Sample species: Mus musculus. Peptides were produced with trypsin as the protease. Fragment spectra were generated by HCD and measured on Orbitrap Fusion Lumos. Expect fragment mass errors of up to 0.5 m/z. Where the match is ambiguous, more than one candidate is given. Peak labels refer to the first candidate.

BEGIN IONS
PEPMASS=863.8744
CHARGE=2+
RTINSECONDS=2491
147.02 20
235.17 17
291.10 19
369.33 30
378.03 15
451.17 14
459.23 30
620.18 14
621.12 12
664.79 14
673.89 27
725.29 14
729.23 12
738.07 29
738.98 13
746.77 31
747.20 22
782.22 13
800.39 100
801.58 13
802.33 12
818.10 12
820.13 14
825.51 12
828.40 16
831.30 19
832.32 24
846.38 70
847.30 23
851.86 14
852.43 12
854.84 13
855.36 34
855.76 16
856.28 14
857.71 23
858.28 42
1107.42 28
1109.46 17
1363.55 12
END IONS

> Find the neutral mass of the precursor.
1725.734 Da, calculated as (m/z − 1.00728) × 2.

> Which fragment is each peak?
147.02: y1 +K; 291.10: y3 +GS; 1107.42: y10; 1363.55: y12 +QQ; 746.77: y13++ +E; 235.17: b2 +YA; 620.18: b5 +EQQ; 459.23: y5-H2O; 846.38: b7-H2O or y8-NH3; 854.84: prec-H2O++

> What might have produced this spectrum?
YAEQQDEEEKGEGSK, high, 99%

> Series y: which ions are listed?
y1, y3, y10, y12 and y13.

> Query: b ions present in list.
b2 and b5.

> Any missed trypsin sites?
The chain stayed uncut after K10, which makes 1.

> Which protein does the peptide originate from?
ATP-dependent RNA helicase DHX29 (Dhx29, Q6PGC1), residues 234 to 248.